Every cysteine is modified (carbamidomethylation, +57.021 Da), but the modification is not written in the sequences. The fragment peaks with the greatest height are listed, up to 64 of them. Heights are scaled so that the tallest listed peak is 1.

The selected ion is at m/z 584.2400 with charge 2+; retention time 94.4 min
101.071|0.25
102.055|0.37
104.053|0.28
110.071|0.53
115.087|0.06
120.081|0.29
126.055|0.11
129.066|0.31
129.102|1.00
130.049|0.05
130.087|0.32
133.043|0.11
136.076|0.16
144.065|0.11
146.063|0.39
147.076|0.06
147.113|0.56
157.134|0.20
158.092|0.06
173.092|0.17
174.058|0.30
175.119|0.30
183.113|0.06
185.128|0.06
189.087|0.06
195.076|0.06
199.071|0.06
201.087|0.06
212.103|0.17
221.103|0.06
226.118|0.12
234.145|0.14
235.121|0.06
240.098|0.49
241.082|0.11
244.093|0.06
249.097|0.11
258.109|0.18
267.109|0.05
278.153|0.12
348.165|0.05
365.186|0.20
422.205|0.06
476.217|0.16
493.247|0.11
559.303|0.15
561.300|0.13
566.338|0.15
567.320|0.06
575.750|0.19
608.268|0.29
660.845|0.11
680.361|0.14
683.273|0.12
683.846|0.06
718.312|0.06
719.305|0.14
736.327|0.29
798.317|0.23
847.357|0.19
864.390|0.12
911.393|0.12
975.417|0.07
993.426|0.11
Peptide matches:
- (carb)-MEQQDQSMK [0.99]
Mods: carbamylation on the N-terminus | Chemical formula: C44H74N14O19S2 | Error: -3.6 ppm | Backbone bonds with an ion: 8 of 8 | Residues the ladder does not order: none
Interpreted peaks:
101.071|0.25 [imm(Q)]
102.055|0.37 [imm(E)]
104.053|0.28 [imm(M)]
110.071|0.53 [?]
115.087|0.06 [?]
120.081|0.29 [?]
126.055|0.11 [?]
129.066|0.31 [?]
129.102|1.00 [y1-H2O]
130.049|0.05 [?]
130.087|0.32 [y1-NH3]
133.043|0.11 [?]
136.076|0.16 [?]
144.065|0.11 [?]
146.063|0.39 [?]
147.076|0.06 [?]
147.113|0.56 [y1]
157.134|0.20 [?]
158.092|0.06 [?]
173.092|0.17 [?]
174.058|0.30 [?]
175.119|0.30 [?]
183.113|0.06 [?]
185.128|0.06 [?]
189.087|0.06 [?]
195.076|0.06 [?]
199.071|0.06 [?]
201.087|0.06 [?]
212.103|0.17 [?]
221.103|0.06 [?]
226.118|0.12 [?]
234.145|0.14 [?]
235.121|0.06 [?]
240.098|0.49 [?]
241.082|0.11 [?]
244.093|0.06 [?]
249.097|0.11 [?]
258.109|0.18 [?]
267.109|0.05 [?]
278.153|0.12 [y2]
348.165|0.05 [y3-NH3]
365.186|0.20 [y3]
422.205|0.06 [?]
476.217|0.16 [y4-NH3]
493.247|0.11 [y4]
559.303|0.15 [?]
561.300|0.13 [?]
566.338|0.15 [?]
567.320|0.06 [?]
575.750|0.19 [?]
608.268|0.29 [y5]
660.845|0.11 [?]
680.361|0.14 [?]
683.273|0.12 [?]
683.846|0.06 [?]
718.312|0.06 [y6-H2O]
719.305|0.14 [y6-NH3]
736.327|0.29 [y6]
798.317|0.23 [?]
847.357|0.19 [y7-NH3]
864.390|0.12 [y7]
911.393|0.12 [?]
975.417|0.07 [y8-H2O]
993.426|0.11 [y8]

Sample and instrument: The sample comes from Homo sapiens. The sample: material: ejaculated spermatozoa. The sample was digested using trypsin. Fragmentation was done with HCD.